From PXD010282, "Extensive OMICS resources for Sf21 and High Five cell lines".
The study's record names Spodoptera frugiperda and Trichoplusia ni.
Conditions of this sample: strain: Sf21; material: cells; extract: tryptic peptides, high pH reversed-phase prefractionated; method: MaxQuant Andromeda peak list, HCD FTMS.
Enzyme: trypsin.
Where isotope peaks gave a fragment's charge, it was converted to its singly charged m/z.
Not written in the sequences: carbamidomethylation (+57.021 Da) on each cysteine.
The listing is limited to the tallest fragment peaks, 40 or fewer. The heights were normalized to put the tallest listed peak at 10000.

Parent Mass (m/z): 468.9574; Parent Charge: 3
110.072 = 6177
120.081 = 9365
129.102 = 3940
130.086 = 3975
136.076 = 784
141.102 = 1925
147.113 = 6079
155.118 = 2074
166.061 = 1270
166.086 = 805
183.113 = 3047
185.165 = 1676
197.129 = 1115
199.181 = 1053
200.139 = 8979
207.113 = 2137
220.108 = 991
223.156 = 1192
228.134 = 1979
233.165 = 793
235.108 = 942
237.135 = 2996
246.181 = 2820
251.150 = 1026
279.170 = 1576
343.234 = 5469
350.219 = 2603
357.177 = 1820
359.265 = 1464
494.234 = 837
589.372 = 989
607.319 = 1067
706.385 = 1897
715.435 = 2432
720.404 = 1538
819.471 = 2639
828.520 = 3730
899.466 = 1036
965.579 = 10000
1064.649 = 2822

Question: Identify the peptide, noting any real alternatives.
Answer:
1) NLIVHINELLVK, probability 0.99

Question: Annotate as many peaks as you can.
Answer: 110.072: immonium H, 129.102: y1-H2O, 130.086: y1-NH3, 147.113: y1, 200.139: a2, 223.156: int. HI-CO, 228.134: b2, 237.135: int. VH, 246.181: y2, 251.150: int. HI, 350.219: int. IVH, 357.177: int. INE, 359.265: y3, 494.234: int. HINE, 589.372: y10^2+, 715.435: y6, 828.520: y7, 965.579: y8, 1064.649: y9